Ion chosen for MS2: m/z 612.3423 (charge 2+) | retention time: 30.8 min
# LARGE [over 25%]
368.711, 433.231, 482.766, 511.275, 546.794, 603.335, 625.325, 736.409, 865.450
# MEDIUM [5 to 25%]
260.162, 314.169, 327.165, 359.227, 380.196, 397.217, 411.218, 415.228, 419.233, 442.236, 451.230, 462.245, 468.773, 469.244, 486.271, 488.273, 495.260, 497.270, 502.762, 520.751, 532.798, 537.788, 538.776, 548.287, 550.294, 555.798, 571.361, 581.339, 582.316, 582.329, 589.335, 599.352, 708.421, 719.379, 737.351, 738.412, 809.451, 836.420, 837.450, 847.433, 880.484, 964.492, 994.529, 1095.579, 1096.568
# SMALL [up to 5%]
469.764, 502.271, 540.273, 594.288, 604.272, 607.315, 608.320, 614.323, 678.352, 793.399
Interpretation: KTNAALHEVGAL
Probability: 99%
Modifications: none; Elemental formula: C53H90N16O17; Monoisotopic mass: 1222.6670 Da; Intensity explained: 72%; Cleavages seen: 11 of 11; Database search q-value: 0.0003; Protein's organism: Phocaeicola dorei
Fragment ions:
546.79  b11++
433.23  b8++
511.28  b10++
482.77  b9++
625.33  y6
603.34  parent-H2O++
368.71  b7++
736.41  b7
865.45  b8
599.35  b6
738.41  y7
809.45  y8
994.53  y10
359.23  y4
502.76  b10-NH3++
537.79  b11-H2O++
581.34  b6-H2O
397.22  b4-H2O
880.48  y9
847.43  b8-H2O
415.23  b4
488.27  y5
582.33  b6-NH3
380.20  int LHE
1095.58  y11
451.23  int ALHE
260.16  y3
486.27  b5
548.29  y11++
327.17  b3-NH3
469.24  b5-NH3
719.38  b7-NH3
502.27  b10-H2O++
607.32  y6-H2O

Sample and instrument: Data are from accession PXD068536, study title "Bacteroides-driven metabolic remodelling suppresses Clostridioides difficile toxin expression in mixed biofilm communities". The sample is from Phocaeicola dorei CL02T00C15. Conditions of this sample: strain: CL02T00C15; medium: SAB+ broth. Proteolysis: trypsin. MS used: timsTOF Pro.